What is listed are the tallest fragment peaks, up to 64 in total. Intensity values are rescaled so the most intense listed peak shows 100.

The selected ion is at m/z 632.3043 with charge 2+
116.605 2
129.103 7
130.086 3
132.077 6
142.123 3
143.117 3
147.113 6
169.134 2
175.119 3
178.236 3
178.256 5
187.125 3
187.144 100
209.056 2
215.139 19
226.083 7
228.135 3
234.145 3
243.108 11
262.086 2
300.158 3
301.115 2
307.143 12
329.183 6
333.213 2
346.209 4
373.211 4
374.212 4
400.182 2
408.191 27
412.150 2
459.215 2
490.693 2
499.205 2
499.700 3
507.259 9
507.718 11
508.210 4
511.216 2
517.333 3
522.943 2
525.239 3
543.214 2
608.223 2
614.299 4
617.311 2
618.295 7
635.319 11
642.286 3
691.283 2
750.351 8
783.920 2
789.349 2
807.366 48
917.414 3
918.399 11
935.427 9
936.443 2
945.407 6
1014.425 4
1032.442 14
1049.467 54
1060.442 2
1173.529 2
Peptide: TINQGDQVTC[+57.0215]K - secure
PTMs: carbamidomethylation on C10 | Mass error: +1.2 ppm | Matched intensity: 76% | Bond coverage: 9 of 10 | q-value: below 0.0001 | Species: Moorella thermoacetica | Order taken from the database: T1-I2
Peak annotations:
- y1, 147.113
- y2, 307.143
- y3, 408.191
- y4, 507.259
- y5, 635.319
- y6, 750.351
- y7, 807.366
- y8, 935.427
- y9, 1049.467
- y9²⁺, 525.239
- b2, 215.139
- b3, 329.183
- y1-H2O, 129.103
- y1-NH3, 130.086
- y5-H2O, 617.311
- y5-NH3, 618.295
- y7-H2O, 789.349
- y8-H2O, 917.414
- y8-NH3, 918.399
- y8-H2O²⁺, 459.215
- y9-NH3, 1032.442
- a2, 187.144
- int. IN, 228.135
- int. NQ, 243.108
- int. TC[+57.0215], 262.086
- int. QGD, 301.115
- int. GDQV, 400.182

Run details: The biological source of the sample is Moorella thermoacetica ATCC 39073. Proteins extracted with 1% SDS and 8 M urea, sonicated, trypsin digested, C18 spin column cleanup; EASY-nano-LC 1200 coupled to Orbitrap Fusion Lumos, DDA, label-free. Sample conditions: strain: ATCC 39073. enzyme=trypsin. Mass spectrometer Orbitrap Fusion Lumos, fragmentation HCD.